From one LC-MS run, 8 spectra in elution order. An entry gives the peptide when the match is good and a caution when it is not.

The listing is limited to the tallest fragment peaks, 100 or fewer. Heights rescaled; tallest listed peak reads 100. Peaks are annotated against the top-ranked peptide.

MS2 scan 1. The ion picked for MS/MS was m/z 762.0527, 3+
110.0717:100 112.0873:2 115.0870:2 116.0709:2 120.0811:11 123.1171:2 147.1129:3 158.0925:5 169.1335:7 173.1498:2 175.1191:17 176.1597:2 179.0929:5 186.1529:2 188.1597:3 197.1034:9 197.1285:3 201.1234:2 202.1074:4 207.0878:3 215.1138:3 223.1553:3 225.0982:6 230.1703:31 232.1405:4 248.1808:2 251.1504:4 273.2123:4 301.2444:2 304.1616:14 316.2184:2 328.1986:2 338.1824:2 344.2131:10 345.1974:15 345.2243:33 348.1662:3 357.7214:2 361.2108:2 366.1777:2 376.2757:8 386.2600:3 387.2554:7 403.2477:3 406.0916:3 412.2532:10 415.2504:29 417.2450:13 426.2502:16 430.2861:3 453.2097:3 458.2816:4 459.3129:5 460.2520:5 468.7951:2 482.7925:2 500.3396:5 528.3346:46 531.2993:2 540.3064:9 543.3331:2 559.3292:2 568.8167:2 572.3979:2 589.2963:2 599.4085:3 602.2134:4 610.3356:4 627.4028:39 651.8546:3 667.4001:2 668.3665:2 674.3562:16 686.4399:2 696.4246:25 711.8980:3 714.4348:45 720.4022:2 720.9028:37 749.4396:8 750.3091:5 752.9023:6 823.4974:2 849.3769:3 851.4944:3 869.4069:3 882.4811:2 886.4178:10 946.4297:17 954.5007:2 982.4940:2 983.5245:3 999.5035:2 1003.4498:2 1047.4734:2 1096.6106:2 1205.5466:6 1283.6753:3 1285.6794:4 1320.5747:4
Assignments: none
Best hit: no peptide assigned
Measured neutral mass: 2283.136 Da

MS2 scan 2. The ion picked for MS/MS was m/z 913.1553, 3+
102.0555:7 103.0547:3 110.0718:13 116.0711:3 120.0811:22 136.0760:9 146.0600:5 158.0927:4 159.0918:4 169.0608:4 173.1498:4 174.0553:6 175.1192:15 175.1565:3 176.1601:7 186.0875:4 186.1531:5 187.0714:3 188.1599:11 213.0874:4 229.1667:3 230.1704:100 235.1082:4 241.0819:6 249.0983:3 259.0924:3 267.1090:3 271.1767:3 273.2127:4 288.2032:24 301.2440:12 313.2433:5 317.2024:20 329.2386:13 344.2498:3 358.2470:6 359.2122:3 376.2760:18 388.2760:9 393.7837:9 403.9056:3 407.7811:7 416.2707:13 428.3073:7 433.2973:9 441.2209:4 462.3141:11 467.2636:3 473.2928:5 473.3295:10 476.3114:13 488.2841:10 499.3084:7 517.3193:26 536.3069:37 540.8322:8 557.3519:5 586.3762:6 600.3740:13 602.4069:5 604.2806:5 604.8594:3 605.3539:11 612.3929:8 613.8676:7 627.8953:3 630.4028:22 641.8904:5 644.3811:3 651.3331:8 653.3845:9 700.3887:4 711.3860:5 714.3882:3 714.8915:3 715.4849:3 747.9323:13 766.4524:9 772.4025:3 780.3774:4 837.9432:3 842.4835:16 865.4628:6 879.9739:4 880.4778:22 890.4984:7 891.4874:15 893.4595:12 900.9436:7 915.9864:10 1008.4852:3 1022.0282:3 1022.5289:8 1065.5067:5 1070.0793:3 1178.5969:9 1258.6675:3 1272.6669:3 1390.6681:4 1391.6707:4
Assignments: 376.28 [y1 +K(tmt)], 536.31 [y2 +C(cam)], 651.33 [y3 +D], 780.38 [y4 +E], 893.46 [y5 +L], 1008.49 [y6 +D], 1065.51 [y7 +G], 1178.60 [y8 +L], 1390.67 [y10 +PD], 317.20 [b1 +(tmt)-S], 416.27 [b2 +V], 517.32 [b3 +T], 630.40 [b4 +L], 842.48 [b6 +PD], 600.37 [b7++ +K(tmt)], 499.31 [b3-H2O], 612.39 [b4-H2O], 388.28 [a2], 602.41 [a4], 891.49 [precursor-CH4SO+++], 102.06 [immonium E], 230.17 [tag ion], 1391.67 [y10 M+1]
Best hit: (tmt)-SVTLPDK(tmt)M(ox)PDLGDLEDC(cam)K(tmt) with an M+1 precursor
Assignment confidence: very strong, 98%
Protein's organism: Mus musculus; Measured neutral mass: 2736.444 Da (M+1 peak); Order not shown by the fragments: P5-D6, P9-D10

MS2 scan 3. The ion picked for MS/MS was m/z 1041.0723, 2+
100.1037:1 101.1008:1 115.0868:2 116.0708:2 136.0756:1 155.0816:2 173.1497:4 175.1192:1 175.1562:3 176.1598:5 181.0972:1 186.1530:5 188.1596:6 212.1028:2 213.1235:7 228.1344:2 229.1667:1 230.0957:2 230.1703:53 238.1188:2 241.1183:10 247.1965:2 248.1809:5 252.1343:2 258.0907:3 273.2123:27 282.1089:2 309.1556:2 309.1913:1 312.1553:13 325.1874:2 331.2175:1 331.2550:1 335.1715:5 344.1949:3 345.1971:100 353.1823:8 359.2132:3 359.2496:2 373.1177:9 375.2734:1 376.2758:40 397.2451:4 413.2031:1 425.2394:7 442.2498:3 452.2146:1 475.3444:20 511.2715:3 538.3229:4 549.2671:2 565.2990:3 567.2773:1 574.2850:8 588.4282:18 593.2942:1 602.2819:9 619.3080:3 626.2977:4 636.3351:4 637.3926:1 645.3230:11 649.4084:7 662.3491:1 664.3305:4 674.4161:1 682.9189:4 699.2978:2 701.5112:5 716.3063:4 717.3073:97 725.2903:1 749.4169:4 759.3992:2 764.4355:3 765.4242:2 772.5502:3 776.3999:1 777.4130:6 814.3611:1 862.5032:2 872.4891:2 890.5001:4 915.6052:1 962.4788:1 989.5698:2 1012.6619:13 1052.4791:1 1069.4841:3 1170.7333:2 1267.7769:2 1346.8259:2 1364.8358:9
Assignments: 376.28 [y1 +K(tmt)], 475.34 [y2 +V], 588.43 [y3 +I], 701.51 [y4 +I], 772.55 [y5 +A], 915.61 [y6 +E(me)], 1012.66 [y7 +P], 1170.73 [y9 +GT], 1267.78 [y10 +P], 1364.84 [y11 +P], 682.92 [y11++], 345.20 [b1 +(tmt)-D], 442.25 [b2 +P], 602.28 [b3 +C(cam)], 717.31 [b4 +D], 814.36 [b5 +P], 1069.48 [b8 +PGT], 359.25 [y1-NH3], 1346.83 [y11-H2O], 699.30 [b4-H2O], 574.29 [a3], 155.08 [int. PG], 213.12 [int. PE(me)-CO], 230.10 [int. PC(cam)-CO], 241.12 [int. PE(me)], 252.13 [int. PPG], 258.09 [int. PC(cam)], 312.16 [int. PE(me)A], 353.18 [int. PPGT], 373.12 [int. PC(cam)D], 413.20 [int. TPE(me)A], 425.24 [int. PE(me)AI], 538.32 [int. PE(me)AII], 567.28 [int. PGTPE(me)A], 593.29 [int. PPGTPE(me)], 637.39 [int. PE(me)AIIV], 230.17 [tag ion]
Best hit: (tmt)-DPC(cam)DPPGTPE(me)AIIVK(tmt)
Assignment confidence: strong, 90%
Protein's organism: Mus musculus; Measured neutral mass: 2080.130 Da; Order not shown by the fragments: G7-T8

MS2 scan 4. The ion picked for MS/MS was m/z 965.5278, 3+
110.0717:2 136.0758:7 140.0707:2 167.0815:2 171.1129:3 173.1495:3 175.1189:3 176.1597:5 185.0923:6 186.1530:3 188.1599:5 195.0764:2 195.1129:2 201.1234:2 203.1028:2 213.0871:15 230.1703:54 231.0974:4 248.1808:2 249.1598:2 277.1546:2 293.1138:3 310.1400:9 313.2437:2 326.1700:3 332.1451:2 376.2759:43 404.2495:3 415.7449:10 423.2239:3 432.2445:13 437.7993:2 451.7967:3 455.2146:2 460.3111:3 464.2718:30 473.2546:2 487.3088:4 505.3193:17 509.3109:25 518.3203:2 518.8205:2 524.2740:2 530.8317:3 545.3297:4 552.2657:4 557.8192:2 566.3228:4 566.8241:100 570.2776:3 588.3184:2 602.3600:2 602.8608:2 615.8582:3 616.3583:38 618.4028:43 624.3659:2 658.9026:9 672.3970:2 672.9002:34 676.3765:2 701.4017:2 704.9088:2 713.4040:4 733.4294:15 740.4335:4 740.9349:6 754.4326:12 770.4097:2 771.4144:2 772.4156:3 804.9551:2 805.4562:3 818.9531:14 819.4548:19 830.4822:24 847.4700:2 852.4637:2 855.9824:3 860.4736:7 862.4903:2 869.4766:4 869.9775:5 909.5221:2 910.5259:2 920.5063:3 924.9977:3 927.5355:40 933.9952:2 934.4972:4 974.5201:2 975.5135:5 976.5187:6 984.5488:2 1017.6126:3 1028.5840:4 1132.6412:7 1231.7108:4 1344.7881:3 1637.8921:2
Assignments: 376.28 [y1 +K(tmt)], 505.32 [y2 +E], 618.40 [y3 +L], 733.43 [y4 +D], 830.48 [y5 +P], 415.74 [y5++], 927.54 [y6 +P], 464.27 [y6++], 1028.58 [y7 +T], 432.24 [b1 +(tmt)-W(ox)], 545.33 [b2 +L], 451.80 [b3++ +K(tmt)], 1017.61 [b4 +D], 509.31 [b4++], 1132.64 [b5 +D], 566.82 [b5++], 1231.71 [b6 +V], 616.36 [b6++], 1344.79 [b7 +L], 672.90 [b7++], 754.43 [b8++ +Y], 818.95 [b9++ +E], 869.48 [b10++ +T], 934.00 [b11++ +E], 487.31 [y2-H2O], 909.52 [y6-H2O], 557.82 [b5-H2O++], 860.47 [b10-H2O++], 925.00 [b11-H2O++], 975.51 [b12-H2O++], 404.25 [a1], 185.09 [int. PD-CO], 195.11 [int. PP], 203.10 [int. ET-CO], 213.09 [int. PD], 231.10 [int. ET], 249.16 [int. LY-CO], 277.15 [int. LY], 293.11 [int. YE], 310.14 [int. PPD], 326.17 [int. PDL], 332.15 [int. TET], 423.22 [int. PPDL], 455.21 [int. PDLE], 552.27 [int. PPDLE], 588.32 [int. K(tmt)DD], 701.40 [int. LK(tmt)DD], 136.08 [immonium Y], 230.17 [tag ion], 819.45 [b9++ M+1], 869.98 [b10++ M+1], 910.53 [y6-H2O M+1], 934.50 [b11++ M+1]
Best hit: (tmt)-W(ox)LK(tmt)DDVLYETETPPDLEK(tmt)
Assignment confidence: strong, 90%
Protein's organism: Mus musculus; Measured neutral mass: 2893.562 Da; Order not shown by the fragments: none

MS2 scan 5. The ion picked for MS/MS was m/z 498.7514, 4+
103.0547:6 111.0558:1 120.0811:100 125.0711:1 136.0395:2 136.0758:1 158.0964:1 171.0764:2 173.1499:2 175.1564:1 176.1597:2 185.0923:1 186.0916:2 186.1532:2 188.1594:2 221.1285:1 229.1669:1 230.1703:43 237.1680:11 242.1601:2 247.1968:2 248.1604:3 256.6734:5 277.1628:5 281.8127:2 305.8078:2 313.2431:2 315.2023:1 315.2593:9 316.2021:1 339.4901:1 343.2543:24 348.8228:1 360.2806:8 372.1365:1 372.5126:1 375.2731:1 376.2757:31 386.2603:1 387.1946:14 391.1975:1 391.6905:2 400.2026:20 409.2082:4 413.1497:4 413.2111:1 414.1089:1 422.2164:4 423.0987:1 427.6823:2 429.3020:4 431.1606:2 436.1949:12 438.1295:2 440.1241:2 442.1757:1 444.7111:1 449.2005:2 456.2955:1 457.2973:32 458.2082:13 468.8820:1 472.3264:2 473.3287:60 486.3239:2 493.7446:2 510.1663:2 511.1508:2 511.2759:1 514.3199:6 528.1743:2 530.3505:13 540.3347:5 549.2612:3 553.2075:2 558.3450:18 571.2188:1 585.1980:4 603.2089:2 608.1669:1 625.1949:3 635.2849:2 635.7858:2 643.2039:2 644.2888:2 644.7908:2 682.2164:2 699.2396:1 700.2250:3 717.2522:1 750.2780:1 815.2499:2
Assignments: 376.28 [y1 +K(tmt)], 473.33 [y2 +P], 237.17 [y2++], 493.74 [y6++], 644.29 [y9++ +GDE], 343.25 [b1 +(tmt)-L], 457.30 [b2 +N], 558.35 [b3 +T], 549.26 [y7-H2O++], 635.28 [y9-H2O++], 540.33 [b3-H2O], 315.26 [a1], 429.30 [a2], 530.35 [a3], 120.08 [immonium F], 230.17 [tag ion], 635.79 [y9-H2O++ M+1], 644.79 [y9++ M+1]
Best hit: (tmt)-LNTFGDEVFNDPK(tmt) with a calcium ion in place of two protons (+37.947 Da); the site is not settled
Assignment confidence: strong, 90%
Protein's organism: Mus musculus; Measured neutral mass: 1990.976 Da

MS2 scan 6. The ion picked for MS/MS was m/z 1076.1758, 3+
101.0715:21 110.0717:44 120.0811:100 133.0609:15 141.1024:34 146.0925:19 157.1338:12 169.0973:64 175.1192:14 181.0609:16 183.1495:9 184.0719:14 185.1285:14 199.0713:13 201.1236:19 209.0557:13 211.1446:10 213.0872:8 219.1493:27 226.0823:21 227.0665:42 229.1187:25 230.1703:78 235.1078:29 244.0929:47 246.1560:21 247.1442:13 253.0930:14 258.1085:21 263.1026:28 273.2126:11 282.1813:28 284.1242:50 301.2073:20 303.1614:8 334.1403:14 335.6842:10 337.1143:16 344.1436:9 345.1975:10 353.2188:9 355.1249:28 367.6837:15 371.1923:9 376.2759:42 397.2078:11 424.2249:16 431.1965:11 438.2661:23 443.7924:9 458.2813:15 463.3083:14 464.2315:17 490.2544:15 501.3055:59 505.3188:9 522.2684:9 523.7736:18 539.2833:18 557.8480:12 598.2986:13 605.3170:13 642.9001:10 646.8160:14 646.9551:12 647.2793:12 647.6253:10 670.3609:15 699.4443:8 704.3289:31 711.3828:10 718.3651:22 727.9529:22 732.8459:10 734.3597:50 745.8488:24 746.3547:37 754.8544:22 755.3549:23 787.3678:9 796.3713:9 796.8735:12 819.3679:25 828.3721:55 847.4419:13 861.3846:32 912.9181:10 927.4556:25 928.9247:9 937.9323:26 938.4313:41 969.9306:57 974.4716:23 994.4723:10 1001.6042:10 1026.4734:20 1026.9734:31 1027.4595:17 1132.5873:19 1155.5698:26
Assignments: 301.21 [b1 +(tmt)-A], 438.27 [b2 +H], 598.30 [b3 +C(cam)], 711.38 [b4 +L], 927.46 [b6 +SE], 464.23 [b6++], 1155.57 [b8 +VE], 646.82 [b9++ +H], 704.33 [b10++ +D], 754.85 [b11++ +T], 828.37 [b12++ +M(ox)], 969.93 [b15++ +PAD], 1026.47 [b16++ +L], 244.09 [y2-H2O], 1027.46 [y19-H2O++], 745.85 [b11-H2O++], 819.37 [b12-H2O++], 273.21 [a1], 258.11 [int. AAD], 282.18 [int. LPA], 284.12 [int. PAD], 334.14 [int. ADF], 344.14 [int. VED], 353.22 [int. PAIA], 371.19 [int. IAAD], 397.21 [int. PADL], 539.28 [int. PAIAAD], 101.07 [immonium Q], 110.07 [immonium H], 120.08 [immonium F], 230.17 [tag ion], 746.35 [b11-H2O++ M+1], 755.35 [b11++ M+1], 1026.97 [b16++ M+1]
Best hit: (tmt)-AHC(cam)LSEVEHDTM(ox)PADLPAIAADFVEDQ
Assignment confidence: moderate, 70%
Measured neutral mass: 3225.506 Da

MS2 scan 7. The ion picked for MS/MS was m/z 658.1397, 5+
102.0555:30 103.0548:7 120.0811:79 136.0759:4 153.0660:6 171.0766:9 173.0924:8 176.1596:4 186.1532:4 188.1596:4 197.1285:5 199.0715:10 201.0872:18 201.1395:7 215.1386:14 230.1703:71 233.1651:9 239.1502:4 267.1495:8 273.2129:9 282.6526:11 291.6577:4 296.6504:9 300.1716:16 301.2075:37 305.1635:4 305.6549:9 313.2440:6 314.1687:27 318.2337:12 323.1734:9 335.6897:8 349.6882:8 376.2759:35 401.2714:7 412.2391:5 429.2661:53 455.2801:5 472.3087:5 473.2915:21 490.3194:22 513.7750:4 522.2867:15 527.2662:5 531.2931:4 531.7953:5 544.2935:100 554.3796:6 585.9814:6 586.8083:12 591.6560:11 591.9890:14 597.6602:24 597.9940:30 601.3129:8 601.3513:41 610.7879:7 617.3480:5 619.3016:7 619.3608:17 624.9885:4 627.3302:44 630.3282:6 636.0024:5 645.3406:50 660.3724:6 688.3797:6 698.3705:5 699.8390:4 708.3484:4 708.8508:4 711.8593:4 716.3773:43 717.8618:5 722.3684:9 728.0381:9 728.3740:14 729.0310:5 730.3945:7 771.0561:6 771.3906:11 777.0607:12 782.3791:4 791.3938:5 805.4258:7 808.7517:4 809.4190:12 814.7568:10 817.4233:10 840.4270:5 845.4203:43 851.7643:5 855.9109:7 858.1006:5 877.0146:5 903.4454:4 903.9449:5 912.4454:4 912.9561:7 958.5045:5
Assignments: none
Best hit: no confident match
Measured neutral mass: 3285.662 Da

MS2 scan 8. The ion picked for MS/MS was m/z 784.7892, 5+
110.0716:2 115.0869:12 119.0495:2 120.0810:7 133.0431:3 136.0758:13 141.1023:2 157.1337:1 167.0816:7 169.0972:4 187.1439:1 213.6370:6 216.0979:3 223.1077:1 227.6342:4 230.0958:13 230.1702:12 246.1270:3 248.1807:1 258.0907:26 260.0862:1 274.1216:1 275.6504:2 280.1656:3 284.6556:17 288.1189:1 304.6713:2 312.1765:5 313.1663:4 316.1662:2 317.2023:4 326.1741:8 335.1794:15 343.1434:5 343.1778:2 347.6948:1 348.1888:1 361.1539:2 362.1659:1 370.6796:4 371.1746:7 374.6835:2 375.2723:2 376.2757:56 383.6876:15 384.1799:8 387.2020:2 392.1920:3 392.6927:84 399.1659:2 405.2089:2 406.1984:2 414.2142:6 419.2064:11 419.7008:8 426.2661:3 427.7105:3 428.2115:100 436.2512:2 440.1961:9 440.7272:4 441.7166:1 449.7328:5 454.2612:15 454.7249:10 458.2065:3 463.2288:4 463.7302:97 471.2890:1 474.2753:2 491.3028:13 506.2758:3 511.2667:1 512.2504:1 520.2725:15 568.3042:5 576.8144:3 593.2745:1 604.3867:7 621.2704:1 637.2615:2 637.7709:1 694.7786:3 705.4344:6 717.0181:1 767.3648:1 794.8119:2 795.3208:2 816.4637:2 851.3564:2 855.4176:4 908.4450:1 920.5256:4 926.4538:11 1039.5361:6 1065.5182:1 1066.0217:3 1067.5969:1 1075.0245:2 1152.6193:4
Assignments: 376.28 [y1 +K(tmt)], 491.30 [y2 +D], 604.39 [y3 +L], 705.43 [y4 +T], 920.53 [y6 +SQ], 1067.60 [y7 +F], 767.36 [y11++], 317.20 [b1 +(tmt)-S], 454.26 [b2 +H], 227.63 [b2++], 568.30 [b3 +N], 284.66 [b3++], 335.18 [b4++ +T], 392.69 [b5++ +D], 855.42 [b6 +A], 428.21 [b6++], 926.45 [b7 +A], 463.73 [b7++], 1039.54 [b8 +L], 520.27 [b8++], 1152.62 [b9 +L], 576.81 [b9++], 474.28 [y2-NH3], 816.46 [y5-NH3], 1065.52 [y17-H2O++], 436.25 [b2-H2O], 275.65 [b3-H2O++], 326.17 [b4-H2O++], 383.69 [b5-H2O++], 384.18 [b5-NH3++], 419.21 [b6-H2O++], 419.70 [b6-NH3++], 908.45 [b7-H2O], 454.72 [b7-H2O++], 511.27 [b8-H2O++], 426.27 [a2], 141.10 [int. PA-CO], 169.10 [int. PA], 216.10 [int. NT], 230.10 [int. PC(cam)-CO], 246.13 [int. C(cam)I-CO], 258.09 [int. PC(cam)], 274.12 [int. C(cam)I], 288.12 [int. TDA], 316.17 [int. PAF], 343.14 [int. C(cam)IS-H2O], 348.19 [int. LFS], 361.15 [int. C(cam)IS], 371.17 [int. LPC(cam)], 387.20 [int. PAFA], 458.21 [int. PC(cam)IS], 621.27 [int. PC(cam)ISY], 110.07 [immonium H], 120.08 [immonium F], 133.04 [immonium C(cam)], 136.08 [immonium Y], 230.17 [tag ion], 1066.02 [y17-H2O++ M+1]
Best hit: (tmt)-SHNTDAALLPC(cam)ISYPAFALDDEALFSQTLDK(tmt) with a calcium ion in place of two protons (+37.947 Da) (unlocalised)
Assignment confidence: strong, 90%
Protein's organism: Mus musculus; Measured neutral mass: 3918.910 Da

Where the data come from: Organism of origin: Mus musculus. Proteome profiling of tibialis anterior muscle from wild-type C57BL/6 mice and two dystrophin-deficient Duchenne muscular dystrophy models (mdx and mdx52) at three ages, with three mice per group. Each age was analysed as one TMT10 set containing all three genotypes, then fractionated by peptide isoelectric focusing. Recorded for this sample: strain: C57BL/6 background; material: tibialis anterior muscle; health: mixed: healthy and Duchenne muscular dystrophy models; time: 80 weeks of age; multiplexed genotypes: wild type, mdx, mdx52 (3 mice each); fraction: IEF fraction 23. Digestion was done with trypsin. Instrument used: Q Exactive. Fragmentation used: HCD.